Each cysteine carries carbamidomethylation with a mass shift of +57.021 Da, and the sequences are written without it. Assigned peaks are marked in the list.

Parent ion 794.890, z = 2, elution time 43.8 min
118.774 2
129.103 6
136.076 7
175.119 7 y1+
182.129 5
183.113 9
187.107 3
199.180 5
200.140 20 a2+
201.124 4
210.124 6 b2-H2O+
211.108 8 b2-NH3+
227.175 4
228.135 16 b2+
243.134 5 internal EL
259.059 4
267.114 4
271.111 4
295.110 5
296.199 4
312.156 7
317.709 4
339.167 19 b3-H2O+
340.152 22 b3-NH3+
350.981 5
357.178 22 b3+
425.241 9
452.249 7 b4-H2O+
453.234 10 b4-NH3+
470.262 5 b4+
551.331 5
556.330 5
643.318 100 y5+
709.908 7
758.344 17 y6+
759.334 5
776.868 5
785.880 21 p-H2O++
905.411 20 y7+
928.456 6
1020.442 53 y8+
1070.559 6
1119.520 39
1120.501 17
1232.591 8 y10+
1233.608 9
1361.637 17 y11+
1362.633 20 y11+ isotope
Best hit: QVELVDFDPNQER (prob. 99%)
Monoisotopic mass: 1587.7529 Da | Share of listed intensity explained: 67% | Cleavages seen: 8 of 12 | Protein match: DnaJ homolog subfamily A member 1 (DNAJA1, P31689) | Location: 360-372 | Taxon: Homo sapiens

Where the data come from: The sample material stems from Homo sapiens. Fragmentation: HCD.